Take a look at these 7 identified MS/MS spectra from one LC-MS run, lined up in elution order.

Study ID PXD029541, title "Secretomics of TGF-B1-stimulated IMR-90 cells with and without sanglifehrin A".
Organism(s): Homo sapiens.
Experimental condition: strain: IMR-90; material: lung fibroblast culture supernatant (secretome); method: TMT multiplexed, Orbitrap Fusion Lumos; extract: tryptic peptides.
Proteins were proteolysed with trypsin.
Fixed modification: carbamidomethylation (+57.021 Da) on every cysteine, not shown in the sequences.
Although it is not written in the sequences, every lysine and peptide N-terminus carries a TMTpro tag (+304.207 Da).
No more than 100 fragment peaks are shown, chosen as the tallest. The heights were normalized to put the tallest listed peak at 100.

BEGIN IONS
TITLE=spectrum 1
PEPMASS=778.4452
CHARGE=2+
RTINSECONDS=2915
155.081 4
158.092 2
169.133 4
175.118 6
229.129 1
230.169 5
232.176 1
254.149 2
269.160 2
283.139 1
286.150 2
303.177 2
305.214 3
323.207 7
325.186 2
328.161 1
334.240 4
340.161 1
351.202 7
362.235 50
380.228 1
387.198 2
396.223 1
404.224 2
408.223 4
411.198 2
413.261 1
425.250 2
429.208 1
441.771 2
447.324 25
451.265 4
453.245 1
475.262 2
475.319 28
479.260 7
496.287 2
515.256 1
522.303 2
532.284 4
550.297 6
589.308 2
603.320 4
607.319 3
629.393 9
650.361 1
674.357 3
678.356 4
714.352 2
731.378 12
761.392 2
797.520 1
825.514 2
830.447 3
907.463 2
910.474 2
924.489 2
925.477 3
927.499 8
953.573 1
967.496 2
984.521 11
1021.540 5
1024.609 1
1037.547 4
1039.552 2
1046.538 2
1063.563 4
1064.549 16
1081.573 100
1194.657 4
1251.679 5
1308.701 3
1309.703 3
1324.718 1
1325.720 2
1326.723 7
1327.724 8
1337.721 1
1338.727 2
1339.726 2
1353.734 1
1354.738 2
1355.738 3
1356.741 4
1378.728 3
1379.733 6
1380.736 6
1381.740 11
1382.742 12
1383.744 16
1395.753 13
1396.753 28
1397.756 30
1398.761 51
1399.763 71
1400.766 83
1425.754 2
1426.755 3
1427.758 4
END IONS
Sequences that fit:
  GIPGPVGAAGATGAR	confident, 99%
Theoretical neutral mass: 1554.8803 Da
From protein: Collagen alpha-2(I) chain (COL1A2, P08123)
Neutral mass: 1554.876 Da
Labelled peaks: 1081.573 = y13+, 362.235 = b1+, 475.319 = b2+, 447.324 = a2+, 1064.549 = y13-NH3+, 731.378 = y9+, 984.521 = y12+, 629.393 = b4+, 927.499 = y11+, 351.202 = internal PGPV, 479.260 = internal PGPVGA, 175.118 = y1+, 532.284 = y6+, 1063.563 = y13-H2O+, 408.223 = internal PGPVG, 1194.657 = y14+, 603.320 = y7+, 334.240 = a1+, 674.357 = y8+, 305.214 = whole tag, 830.447 = y10+, 387.198 = y4-NH3+, 910.474 = y11-NH3+, 404.224 = y4+, 714.352 = y9-NH3+, 303.177 = y3+, 967.496 = y12-NH3+, 825.514 = b6+, 158.092 = y1-NH3+, 254.149 = internal GPV, 475.262 = y5+, 286.150 = y3-NH3+, 325.186 = internal PVGA, 453.245 = internal PVGAAG, 396.223 = internal PVGAA, 797.520 = a6+, 515.256 = y6-NH3+, 229.129 = y2-NH3+, 953.573 = b8+, 1024.609 = b9+

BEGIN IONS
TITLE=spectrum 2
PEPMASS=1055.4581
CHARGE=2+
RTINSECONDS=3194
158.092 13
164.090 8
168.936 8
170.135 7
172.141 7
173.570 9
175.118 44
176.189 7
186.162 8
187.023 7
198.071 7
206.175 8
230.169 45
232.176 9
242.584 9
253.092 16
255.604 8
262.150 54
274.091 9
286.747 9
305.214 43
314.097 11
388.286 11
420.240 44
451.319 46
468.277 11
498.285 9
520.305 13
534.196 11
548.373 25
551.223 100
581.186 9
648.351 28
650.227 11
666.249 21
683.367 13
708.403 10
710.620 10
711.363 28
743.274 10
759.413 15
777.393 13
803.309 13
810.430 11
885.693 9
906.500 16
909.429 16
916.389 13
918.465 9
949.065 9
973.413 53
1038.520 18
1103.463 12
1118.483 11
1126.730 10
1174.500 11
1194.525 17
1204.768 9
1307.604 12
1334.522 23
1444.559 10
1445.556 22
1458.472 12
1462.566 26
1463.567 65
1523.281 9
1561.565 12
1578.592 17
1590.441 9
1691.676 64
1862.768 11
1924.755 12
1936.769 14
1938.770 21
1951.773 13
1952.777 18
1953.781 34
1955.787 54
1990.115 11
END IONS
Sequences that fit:
  DLDECAEGLHDCESR	confident, 99%
Theoretical neutral mass: 2108.9064 Da
From protein: Fibrillin-2 (FBN2, P35556)
Neutral mass: 2108.902 Da
Labelled peaks: 551.223 = y4+, 262.150 = y2+, 973.413 = y8+, 175.118 = y1+, 420.240 = b1+, 305.214 = whole tag, 648.351 = b3+, 1462.566 = y12+, 666.249 = y5+, 1194.525 = b8+, 158.092 = y1-NH3+, 916.389 = y7+, 803.309 = y6+, 777.393 = b4+, 1307.604 = b9+, 534.196 = y4-NH3+, 1444.559 = y12-H2O+

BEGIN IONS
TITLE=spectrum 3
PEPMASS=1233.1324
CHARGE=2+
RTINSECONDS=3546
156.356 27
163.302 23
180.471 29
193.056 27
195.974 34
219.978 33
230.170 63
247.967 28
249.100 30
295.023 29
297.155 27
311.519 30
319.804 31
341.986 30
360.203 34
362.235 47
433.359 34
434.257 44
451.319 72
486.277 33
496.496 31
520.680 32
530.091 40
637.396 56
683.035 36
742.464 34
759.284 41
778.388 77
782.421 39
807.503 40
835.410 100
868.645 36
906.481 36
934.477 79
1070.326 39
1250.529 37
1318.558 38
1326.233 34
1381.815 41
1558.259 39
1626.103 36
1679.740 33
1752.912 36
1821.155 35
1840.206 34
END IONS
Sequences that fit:
  ESEQGVYTCTAQGIWK	fairly confident, 90%
Theoretical neutral mass: 2464.2554 Da
From protein: Complement C1r subcomponent (C1R, P00736)
Neutral mass: 2464.250 Da
Labelled peaks: 835.410 = b5+, 934.477 = b6+, 778.388 = b4+, 451.319 = y1+, 637.396 = y2+, 434.257 = b1+, 807.503 = y4+, 906.481 = a6+

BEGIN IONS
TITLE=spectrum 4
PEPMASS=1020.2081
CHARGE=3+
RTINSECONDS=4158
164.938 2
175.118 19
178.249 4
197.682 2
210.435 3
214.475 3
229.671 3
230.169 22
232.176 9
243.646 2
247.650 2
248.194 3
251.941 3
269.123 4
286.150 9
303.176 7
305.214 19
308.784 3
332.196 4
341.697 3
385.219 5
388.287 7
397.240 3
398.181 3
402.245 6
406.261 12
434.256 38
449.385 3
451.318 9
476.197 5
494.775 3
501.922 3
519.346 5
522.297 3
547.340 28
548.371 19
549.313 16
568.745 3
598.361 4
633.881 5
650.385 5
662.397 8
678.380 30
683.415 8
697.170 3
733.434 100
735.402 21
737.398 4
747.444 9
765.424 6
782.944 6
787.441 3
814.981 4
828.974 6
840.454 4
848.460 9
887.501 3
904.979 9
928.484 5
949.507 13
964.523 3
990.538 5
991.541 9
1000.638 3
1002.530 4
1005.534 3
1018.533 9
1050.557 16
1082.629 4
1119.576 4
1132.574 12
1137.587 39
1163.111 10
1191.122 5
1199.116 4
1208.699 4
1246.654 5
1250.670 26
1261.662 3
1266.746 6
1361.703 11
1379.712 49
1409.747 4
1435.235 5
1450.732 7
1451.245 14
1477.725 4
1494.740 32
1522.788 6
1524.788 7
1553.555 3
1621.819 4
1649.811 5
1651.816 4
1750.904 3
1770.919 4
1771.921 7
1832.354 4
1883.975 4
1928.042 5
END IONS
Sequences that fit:
  ELMGPWNKDEISTTDAIFVQR	confident, 99%
Theoretical neutral mass: 3057.6091 Da
From protein: Plasminogen activator inhibitor 1 (SERPINE1, P05121)
Neutral mass: 3057.602 Da
Labelled peaks: 733.434 = y6+, 1379.712 = y12+, 1137.587 = y10+, 434.256 = b1+, 1494.740 = y13+, 678.380 = b3+, 547.340 = b2+, 1250.670 = y11+, 735.402 = b4+, 175.118 = y1+, 305.214 = whole tag, 1050.557 = y9+, 549.313 = y4+, 949.507 = y8+, 406.261 = a1+, 1132.574 = b7+, 1361.703 = y12-H2O+, 286.150 = y2-NH3+, 848.460 = y7+, 1018.533 = b6+, 904.979 = b10++, 662.397 = y5+, 303.176 = y2+, 402.245 = y3+, 782.944 = b8++, 1191.122 = y18++, 1246.654 = b17-H2O++, 990.538 = a6+, 650.385 = a3+, 519.346 = a2+, 385.219 = y3-NH3+, 1477.725 = y13-NH3+, 1199.116 = b16++, 840.454 = b9++, 332.196 = internal AIF, 1119.576 = y10-H2O+, 398.181 = internal PWN

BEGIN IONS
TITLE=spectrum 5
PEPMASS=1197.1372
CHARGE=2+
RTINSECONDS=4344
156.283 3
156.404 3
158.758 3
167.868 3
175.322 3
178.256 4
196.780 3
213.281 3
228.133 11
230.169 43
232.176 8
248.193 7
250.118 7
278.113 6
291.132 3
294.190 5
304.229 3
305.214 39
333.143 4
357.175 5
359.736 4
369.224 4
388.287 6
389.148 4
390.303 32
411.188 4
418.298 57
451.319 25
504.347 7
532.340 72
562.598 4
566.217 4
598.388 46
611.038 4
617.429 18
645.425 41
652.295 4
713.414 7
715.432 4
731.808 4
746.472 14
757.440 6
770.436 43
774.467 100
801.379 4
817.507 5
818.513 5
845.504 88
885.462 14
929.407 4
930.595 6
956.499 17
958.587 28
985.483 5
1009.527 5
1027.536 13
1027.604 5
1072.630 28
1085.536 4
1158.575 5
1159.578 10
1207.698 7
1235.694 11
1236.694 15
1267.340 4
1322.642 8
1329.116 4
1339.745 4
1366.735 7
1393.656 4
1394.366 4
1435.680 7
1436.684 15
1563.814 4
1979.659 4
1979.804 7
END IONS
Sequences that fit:
  LNLEAINYMAADGDFK	confident, 99%
Theoretical neutral mass: 2392.2594 Da
From protein: Galectin-1 (LGALS1, P09382)
Neutral mass: 2392.260 Da
Labelled peaks: 774.467 = b4+, 845.504 = b5+, 532.340 = b2+, 418.298 = b1+, 598.388 = y2+, 770.436 = y4+, 645.425 = b3+, 305.214 = whole tag, 390.303 = a1+, 1072.630 = b7+, 958.587 = b6+, 451.319 = y1+, 617.429 = a3+, 956.499 = y6+, 1236.694 = b8+ isotope, 746.472 = a4+, 885.462 = y5+, 1027.536 = y7+, 1235.694 = b8+, 228.133 = internal NL, 713.414 = y3+, 1366.735 = b9+, 504.347 = a2+, 1207.698 = a8+, 1435.680 = y10+, 250.118 = internal NY-CO, 757.440 = b4-NH3+, 930.595 = a6+, 278.113 = internal NY, 1158.575 = y8+, 817.507 = a5+, 357.175 = internal NLE, 1009.527 = y7-H2O+, 389.148 = internal MAAD

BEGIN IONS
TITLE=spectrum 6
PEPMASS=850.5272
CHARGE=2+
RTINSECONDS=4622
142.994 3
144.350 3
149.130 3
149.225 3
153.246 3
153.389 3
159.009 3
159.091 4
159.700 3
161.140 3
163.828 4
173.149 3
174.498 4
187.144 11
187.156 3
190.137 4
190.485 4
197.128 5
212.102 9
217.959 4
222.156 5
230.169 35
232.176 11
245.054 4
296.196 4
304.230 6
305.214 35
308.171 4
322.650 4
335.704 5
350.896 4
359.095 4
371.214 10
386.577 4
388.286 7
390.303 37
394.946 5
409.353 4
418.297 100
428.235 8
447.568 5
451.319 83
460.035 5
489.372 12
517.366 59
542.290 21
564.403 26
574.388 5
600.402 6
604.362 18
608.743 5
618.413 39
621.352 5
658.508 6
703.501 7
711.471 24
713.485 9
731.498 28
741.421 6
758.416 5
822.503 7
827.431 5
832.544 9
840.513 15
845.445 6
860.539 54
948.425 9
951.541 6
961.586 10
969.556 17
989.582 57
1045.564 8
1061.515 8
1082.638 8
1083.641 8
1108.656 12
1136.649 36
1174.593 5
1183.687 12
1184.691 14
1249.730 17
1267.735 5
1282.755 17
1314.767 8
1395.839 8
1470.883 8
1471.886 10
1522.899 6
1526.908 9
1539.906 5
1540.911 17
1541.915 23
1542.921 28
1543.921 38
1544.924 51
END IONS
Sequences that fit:
  LVTLEEFLK	confident, 99%
Theoretical neutral mass: 1699.0417 Da
From protein: Nucleobindin-2 (NUCB2, P80303)
Neutral mass: 1699.040 Da
Labelled peaks: 418.297 = b1+, 451.319 = y1+, 517.366 = b2+, 989.582 = b6+, 860.539 = b5+, 618.413 = b3+, 390.303 = a1+, 1136.649 = b7+, 305.214 = whole tag, 731.498 = b4+, 564.403 = y2+, 711.471 = y3+, 1249.730 = b8+, 1282.755 = y8+, 969.556 = y5+, 840.513 = y4+, 1184.691 = y7+ isotope, 489.372 = a2+, 1108.656 = a7+, 1183.687 = y7+, 961.586 = a6+, 832.544 = a5+, 713.485 = b4-H2O+, 1083.641 = y6+ isotope, 1082.638 = y6+, 822.503 = y4-H2O+, 703.501 = a4+, 951.541 = y5-H2O+, 600.402 = b3-H2O+

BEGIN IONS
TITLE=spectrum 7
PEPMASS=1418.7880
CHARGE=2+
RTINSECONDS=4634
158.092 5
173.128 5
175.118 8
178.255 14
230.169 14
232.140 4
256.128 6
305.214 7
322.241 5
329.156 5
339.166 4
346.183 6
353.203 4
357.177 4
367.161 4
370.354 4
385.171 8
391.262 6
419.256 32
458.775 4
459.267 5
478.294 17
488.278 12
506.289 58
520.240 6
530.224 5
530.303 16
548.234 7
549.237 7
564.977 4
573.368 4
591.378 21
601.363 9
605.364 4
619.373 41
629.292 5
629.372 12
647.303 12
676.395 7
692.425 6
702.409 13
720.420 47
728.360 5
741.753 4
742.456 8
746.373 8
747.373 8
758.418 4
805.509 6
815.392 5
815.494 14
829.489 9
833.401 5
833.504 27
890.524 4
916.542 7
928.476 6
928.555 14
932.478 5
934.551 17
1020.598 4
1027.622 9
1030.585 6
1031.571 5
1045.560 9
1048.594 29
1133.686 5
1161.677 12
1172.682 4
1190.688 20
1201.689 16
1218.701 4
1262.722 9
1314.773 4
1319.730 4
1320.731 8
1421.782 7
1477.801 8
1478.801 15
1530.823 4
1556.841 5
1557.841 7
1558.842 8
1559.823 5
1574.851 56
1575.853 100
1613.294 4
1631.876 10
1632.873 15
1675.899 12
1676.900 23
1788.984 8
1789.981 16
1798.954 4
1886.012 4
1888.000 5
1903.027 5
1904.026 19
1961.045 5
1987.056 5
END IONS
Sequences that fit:
  NSITLTNLTPGTEYVVSIVALNGR	confident, 99%
Theoretical neutral mass: 2835.5667 Da
From protein: Fibronectin (FN1, P02751)
Neutral mass: 2835.561 Da
Labelled peaks: 1575.853 = y15+ isotope, 506.289 = b2+, 1574.851 = y15+, 720.420 = b4+, 619.373 = b3+, 419.256 = b1+, 1048.594 = b7+, 833.504 = b5+, 1676.900 = y16+ isotope, 591.378 = a3+, 1190.688 = y11+, 478.294 = a2+, 934.551 = b6+, 530.303 = y5+, 1789.981 = y17+ isotope, 815.494 = b5-H2O+, 928.555 = y9+, 702.409 = b4-H2O+, 629.372 = y6+, 1161.677 = b8+, 647.303 = internal PGTEYV, 1675.899 = y16+, 488.278 = b2-H2O+, 1262.722 = b9+, 601.363 = b3-H2O+, 829.489 = y8+, 1027.622 = y10+, 1788.984 = y17+, 1558.842 = y15-H2O+ 2nd isotope, 175.118 = y1+, 385.171 = internal PGTE, 742.456 = y7+, 1477.801 = y14+, 1557.841 = y15-H2O+ isotope, 548.234 = internal PGTEY, 916.542 = b6-H2O+, 305.214 = whole tag, 391.262 = a1+, 1030.585 = b7-H2O+, 805.509 = a5+, 256.128 = internal TPG, 346.183 = y3+, 692.425 = a4+, 1987.056 = y19-NH3+, 1556.841 = y15-H2O+, 329.156 = y3-NH3+, 1031.571 = b7-NH3+, 459.267 = y4+, 1133.686 = a8+, 158.092 = y1-NH3+, 1903.027 = y18+, 1319.730 = y12+, 1020.598 = a7+, 232.140 = y2+, 357.177 = internal TPGT, 1172.682 = y11-H2O+, 1886.012 = y18-NH3+